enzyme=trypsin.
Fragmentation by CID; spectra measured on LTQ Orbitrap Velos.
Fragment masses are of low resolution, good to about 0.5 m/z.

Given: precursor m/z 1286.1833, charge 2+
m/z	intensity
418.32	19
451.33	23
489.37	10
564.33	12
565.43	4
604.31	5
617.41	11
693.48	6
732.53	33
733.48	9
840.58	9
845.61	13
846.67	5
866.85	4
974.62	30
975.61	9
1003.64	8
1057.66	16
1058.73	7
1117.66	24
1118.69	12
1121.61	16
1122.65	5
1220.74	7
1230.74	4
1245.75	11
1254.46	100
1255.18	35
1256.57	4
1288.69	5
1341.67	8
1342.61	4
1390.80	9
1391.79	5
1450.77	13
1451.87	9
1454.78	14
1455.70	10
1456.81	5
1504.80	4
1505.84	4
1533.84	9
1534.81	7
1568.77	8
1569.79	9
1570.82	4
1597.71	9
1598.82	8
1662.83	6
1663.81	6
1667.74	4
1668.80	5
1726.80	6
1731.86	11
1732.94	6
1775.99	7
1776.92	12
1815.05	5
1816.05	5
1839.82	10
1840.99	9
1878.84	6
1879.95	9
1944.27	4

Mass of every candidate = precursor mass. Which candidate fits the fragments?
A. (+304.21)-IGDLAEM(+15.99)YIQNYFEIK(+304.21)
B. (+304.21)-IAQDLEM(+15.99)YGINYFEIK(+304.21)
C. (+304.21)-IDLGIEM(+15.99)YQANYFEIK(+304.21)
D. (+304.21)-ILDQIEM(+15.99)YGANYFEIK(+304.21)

Option B. Matched b and y ions stand at 13 for A, 23 for B, 12 for C and 12 for D.

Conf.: 0.99
Peak assignments: b1 (418.32) | y1 (451.33) | b2 (489.37) | y2 (564.33) | y2+i (565.43) | b3 (617.41) | y3 (693.48) | b4 (732.53) | b4+i (733.48) | y4 (840.58) | b5 (845.61) | b5+i (846.67) | b6 (974.62) | b6+i (975.61) | y5 (1003.64) | y6 (1117.66) | y6+i (1118.69) | b7 (1121.61) | b7+i (1122.65) | y7 (1230.74) | b9 (1341.67) | b9+i (1342.61) | y9 (1450.77) | y9+i (1451.87) | b10 (1454.78) | b10+i (1455.70) | b11 (1568.77) | b11+i (1569.79) | y10 (1597.71) | y10+i (1598.82) | y11 (1726.80) | b12 (1731.86) | b12+i (1732.94) | b13 (1878.84) | b13+i (1879.95)